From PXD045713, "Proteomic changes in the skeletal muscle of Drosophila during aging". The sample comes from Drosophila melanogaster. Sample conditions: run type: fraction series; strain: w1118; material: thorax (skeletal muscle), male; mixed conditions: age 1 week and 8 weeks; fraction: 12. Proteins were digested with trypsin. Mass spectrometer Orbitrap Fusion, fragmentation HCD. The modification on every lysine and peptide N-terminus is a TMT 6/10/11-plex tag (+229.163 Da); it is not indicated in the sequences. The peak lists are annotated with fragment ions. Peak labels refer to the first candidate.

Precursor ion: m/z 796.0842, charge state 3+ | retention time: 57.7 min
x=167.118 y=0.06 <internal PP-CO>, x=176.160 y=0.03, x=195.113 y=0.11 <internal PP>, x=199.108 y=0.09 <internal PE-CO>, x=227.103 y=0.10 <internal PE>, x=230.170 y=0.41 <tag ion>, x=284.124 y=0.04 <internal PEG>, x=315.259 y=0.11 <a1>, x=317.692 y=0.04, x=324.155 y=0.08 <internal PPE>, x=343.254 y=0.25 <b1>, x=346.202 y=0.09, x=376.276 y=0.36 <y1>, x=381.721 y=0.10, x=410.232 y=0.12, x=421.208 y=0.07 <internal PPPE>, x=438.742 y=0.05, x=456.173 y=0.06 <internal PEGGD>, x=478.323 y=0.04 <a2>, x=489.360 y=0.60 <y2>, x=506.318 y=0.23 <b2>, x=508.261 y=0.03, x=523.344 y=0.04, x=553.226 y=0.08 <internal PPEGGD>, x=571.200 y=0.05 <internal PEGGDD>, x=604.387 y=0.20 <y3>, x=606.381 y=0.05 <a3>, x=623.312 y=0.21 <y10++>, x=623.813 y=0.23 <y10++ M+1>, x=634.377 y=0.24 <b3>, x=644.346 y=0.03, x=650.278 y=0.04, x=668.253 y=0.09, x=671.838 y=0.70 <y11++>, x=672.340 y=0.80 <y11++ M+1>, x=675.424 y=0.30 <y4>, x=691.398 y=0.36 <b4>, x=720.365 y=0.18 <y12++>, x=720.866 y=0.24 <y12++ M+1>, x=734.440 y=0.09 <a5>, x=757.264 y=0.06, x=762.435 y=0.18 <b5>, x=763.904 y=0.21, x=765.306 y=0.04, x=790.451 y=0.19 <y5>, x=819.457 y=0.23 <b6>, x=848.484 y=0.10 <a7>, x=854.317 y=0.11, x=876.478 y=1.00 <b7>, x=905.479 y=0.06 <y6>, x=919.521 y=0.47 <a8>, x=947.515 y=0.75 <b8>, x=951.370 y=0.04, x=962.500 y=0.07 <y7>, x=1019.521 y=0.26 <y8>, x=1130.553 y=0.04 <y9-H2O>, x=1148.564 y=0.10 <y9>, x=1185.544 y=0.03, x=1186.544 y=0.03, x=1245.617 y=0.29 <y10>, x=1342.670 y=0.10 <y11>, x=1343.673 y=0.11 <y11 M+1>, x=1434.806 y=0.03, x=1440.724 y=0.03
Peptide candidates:
1. LYQGAGGAPPPEGGDDADLK (very high)
Modifications: only the fixed ones; Monoisotopic mass: 2385.2218 Da; Share of listed intensity explained: 89%; Bond coverage: 19 of 19; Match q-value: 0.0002; From protein: Endoplasmic reticulum chaperone BiP (Hsc70-3, P29844); Organism: Drosophila melanogaster; Measured neutral mass: 2385.231 Da